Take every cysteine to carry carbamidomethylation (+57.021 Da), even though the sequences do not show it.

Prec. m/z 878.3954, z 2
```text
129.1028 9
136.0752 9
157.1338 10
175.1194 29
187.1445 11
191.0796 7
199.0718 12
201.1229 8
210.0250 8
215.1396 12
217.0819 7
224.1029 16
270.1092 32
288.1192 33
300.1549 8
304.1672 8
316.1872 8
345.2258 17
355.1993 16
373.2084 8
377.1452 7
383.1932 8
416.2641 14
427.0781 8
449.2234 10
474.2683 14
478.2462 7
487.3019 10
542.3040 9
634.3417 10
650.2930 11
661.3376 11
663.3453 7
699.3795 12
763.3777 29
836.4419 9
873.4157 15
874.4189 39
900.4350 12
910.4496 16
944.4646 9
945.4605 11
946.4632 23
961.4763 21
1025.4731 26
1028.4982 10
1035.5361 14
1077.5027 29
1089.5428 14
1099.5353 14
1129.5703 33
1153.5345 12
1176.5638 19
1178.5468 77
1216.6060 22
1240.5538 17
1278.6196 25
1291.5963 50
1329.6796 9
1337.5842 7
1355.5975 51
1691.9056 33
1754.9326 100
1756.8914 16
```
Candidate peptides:
1) ESAIDSQDFEM(+15.99)AAGLR, near certain
Mods: oxidation on M11
Chemical formula: C72H114N20O29S
Mass error: -1.1 ppm
Cleavages seen: 13 of 15
Protein match: ATP-dependent Clp protease ATP-binding subunit ClpC1 (clpC4, A0ABY3Z1N9)
Observed mass: 1754.776 Da
Identified fragments: 175.1194 -> y1+, 199.0718 -> b2-H2O+, 217.0819 -> b2+, 270.1092 -> b3-H2O+, 288.1192 -> b3+, 300.1549 -> int. AID, 345.2258 -> y3+, 383.1932 -> b4-H2O+, 416.2641 -> y4+, 487.3019 -> y5+, 634.3417 -> y6+, 699.3795 -> y7-CH4SO+, 763.3777 -> y7+, 910.4496 -> y8+, 961.4763 -> y9-CH4SO+, 1025.4731 -> y9+, 1089.5428 -> y10-CH4SO+, 1153.5345 -> y10+, 1176.5638 -> y11-CH4SO+, 1240.5538 -> y11+, 1291.5963 -> y12-CH4SO+, 1337.5842 -> y12-H2O+, 1355.5975 -> y12+

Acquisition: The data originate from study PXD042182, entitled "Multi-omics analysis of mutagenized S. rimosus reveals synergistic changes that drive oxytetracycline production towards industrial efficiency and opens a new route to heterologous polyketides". Organism(s): Streptomyces rimosus subsp. rimosus. Sample conditions: material: cells. The enzyme used for digestion was trypsin. The data come from Q Exactive HF. Processing: isotope clusters collapsed and converted to charge 1; other peaks left as measured.